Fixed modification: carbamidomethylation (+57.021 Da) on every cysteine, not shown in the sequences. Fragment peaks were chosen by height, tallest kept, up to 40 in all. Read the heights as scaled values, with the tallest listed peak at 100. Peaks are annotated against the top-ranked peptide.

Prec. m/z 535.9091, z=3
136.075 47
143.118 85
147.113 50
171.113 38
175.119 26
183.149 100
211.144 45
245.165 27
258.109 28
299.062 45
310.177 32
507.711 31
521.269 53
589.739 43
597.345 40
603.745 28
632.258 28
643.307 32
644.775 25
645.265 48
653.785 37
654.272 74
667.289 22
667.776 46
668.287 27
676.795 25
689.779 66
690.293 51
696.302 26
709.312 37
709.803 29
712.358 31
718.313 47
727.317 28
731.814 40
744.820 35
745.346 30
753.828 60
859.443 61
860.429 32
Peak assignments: 143.118 [a2], 753.828 [y14++], 521.269 [y5], 147.113 [y1], 645.265 [y12-NH3++], 136.075 [imm Y], 718.313 [y13++], 171.113 [b2], 709.312 [y13-H2O++], 653.785 [y12++], 744.820 [y14-H2O++], 310.177 [y2], 709.803 [y13-NH3++], 258.109 [internal AEG], 644.775 [y12-H2O++]
Matches:
1) VAEGIFETEAPGGYK + a calcium ion in place of two protons (+37.947 Da) (site open) (0.40)
Measured neutral mass: 1604.705 Da

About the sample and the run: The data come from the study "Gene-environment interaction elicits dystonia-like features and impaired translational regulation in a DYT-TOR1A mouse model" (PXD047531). The specimen is from Mus musculus. Sample details: material: cerebral cortex; treatment: naive (no nerve injury); fraction: 5. The protease here was trypsin. The instrument was Orbitrap Fusion, and the fragmentation method was HCD.